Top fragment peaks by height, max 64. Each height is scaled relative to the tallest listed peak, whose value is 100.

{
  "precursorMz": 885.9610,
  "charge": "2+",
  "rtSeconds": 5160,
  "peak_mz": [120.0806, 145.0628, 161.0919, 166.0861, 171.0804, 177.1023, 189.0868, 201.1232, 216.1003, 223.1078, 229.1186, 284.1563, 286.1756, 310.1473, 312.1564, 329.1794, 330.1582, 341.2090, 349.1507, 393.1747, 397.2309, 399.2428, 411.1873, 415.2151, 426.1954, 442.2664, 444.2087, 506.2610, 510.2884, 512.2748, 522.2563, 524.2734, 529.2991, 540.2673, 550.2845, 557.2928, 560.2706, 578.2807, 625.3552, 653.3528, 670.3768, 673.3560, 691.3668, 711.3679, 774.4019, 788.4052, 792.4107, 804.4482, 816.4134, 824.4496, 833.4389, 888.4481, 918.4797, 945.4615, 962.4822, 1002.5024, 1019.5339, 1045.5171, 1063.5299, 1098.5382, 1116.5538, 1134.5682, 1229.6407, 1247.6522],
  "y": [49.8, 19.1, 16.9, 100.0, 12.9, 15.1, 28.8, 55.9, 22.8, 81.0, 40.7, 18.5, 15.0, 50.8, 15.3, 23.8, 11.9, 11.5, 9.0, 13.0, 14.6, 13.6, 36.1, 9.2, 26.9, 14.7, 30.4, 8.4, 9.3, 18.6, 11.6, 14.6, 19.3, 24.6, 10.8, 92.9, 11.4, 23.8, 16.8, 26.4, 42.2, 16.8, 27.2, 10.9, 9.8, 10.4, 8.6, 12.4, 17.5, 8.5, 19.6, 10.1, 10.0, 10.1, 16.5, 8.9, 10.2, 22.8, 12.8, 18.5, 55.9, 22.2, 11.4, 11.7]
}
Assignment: DLTNLLYETALLTSGF
Reliability: confident, 99%
Also possible: none
PTMs: none; Elemental formula: C81H127N17O27; Calculated monoisotopic mass: 1769.9087 Da; Error: -0.7 ppm; Explained intensity: 67%; Bond coverage: 12 of 15; Measured neutral mass: 1769.907 Da
Ion assignments:
120.0806	immonium F
161.0919	int TS-CO
166.0861	y1
189.0868	int TS
201.1232	a2
223.1078	y2
229.1186	b2
286.1756	int TAL
312.1564	b3-H2O
329.1794	int LTN
393.1747	y4-H2O
411.1873	y4
426.1954	b4-H2O
442.2664	int LTNL
444.2087	b4
506.2610	y5-H2O
524.2734	y5
529.2991	a5
540.2673	b5-NH3
557.2928	b5
653.3528	b6-NH3
670.3768	b6
816.4134	b7-NH3
833.4389	b7
945.4615	b8-NH3
962.4822	b8
1045.5171	b9-H2O
1063.5299	b9
1116.5538	b10-H2O
1134.5682	b10
1229.6407	b11-H2O
1247.6522	b11

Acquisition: Protein cleavage by trypsin.